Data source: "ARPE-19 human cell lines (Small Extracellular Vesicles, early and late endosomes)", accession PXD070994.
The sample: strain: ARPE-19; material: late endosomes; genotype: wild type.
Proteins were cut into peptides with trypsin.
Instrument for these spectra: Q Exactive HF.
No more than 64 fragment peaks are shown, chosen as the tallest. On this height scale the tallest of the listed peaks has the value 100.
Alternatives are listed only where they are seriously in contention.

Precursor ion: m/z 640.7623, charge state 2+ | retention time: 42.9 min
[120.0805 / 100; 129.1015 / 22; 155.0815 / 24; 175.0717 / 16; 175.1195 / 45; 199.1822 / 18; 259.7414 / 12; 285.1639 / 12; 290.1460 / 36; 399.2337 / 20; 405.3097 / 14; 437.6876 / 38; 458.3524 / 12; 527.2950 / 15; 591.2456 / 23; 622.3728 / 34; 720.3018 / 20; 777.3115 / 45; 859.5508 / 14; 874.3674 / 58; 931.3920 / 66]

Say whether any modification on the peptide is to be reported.
No, there is none to report.

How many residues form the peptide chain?
The peptide has 11 residues.

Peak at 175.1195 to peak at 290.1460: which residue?
Measured gap 115.0265 versus residue mass 115.0269: a match to aspartate (D).

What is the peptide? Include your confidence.
DSFGPGEWDDR - near certain

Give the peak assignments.
120.08: immonium F | 931.39: y8 | 874.37: y7 | 777.31: y6 | 175.12: y1 | 437.69: y7^2 | 290.15: y2 | 155.08: int(GP) | 591.25: y4 | 720.30: y5 | 175.07: a2

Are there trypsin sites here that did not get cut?
Missed sites: 0.